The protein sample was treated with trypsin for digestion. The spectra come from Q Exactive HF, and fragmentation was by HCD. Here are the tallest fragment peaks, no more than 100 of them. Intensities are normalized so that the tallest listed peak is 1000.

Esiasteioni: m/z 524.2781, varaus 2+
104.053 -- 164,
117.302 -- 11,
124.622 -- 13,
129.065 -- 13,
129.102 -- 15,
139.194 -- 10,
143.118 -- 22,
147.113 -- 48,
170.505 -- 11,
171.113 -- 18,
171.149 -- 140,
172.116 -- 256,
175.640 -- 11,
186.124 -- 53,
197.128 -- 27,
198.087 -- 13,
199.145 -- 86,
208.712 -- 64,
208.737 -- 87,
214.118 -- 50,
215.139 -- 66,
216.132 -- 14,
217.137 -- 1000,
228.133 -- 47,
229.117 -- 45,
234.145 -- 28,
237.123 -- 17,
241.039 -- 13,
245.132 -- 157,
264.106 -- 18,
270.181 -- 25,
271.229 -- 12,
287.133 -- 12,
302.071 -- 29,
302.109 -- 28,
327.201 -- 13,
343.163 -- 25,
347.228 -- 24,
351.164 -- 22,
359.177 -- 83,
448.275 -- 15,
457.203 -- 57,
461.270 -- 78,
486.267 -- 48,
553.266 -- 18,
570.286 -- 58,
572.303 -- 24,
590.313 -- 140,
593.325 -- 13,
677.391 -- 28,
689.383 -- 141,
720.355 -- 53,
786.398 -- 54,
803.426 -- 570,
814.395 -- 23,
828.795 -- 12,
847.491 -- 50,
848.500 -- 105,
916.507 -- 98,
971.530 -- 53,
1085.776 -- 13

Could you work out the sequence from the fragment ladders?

Precursor neutral mass is 1046.542 Da (m/z 524.2781, charge state 2+).

The y ions, taken from the C-terminus, build up from water plus a proton (19.018):
y1 147.113: +128.095 = K
y2 234.145: +87.032 = S
y3 347.228: +113.083 = L/I
y4 461.270: +114.042 = N
y5 590.313: +129.043 = E
y6 689.383: +99.070 = V
y7 803.426: +114.043 = N
y8 916.507: +113.081 = L/I
Step from the final y ion to the whole peptide (MH+): 131.04 = M

Reading the b ions from the N-terminus, with a proton (1.007) as the start:
b2 245.132: +244.125 = perhaps F + P, or L/I + M (order unknown)
b3 359.177: +114.045 = N

Matched to MINVENLSK, 1046.543 Da calc. These steps cannot tell L from I.

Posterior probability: 99%
Ion assignments: {"imm(M)": 104.05, "y1-H2O+": 129.10, "y1+": 147.11, "internal-NV-CO": 186.12, "internal-NV": 214.12, "y2-H2O+": 216.13, "a2+": 217.14, "internal-IN": 228.13, "internal-VE": 229.12, "y2+": 234.15, "b2+": 245.13, "internal-INV": 327.20, "internal-NVE": 343.16, "y3+": 347.23, "b3+": 359.18, "internal-NVEN": 457.20, "y4+": 461.27, "y5-H2O+": 572.30, "y5+": 590.31, "y6+": 689.38, "y7-NH3+": 786.40, "y7+": 803.43, "y8+": 916.51}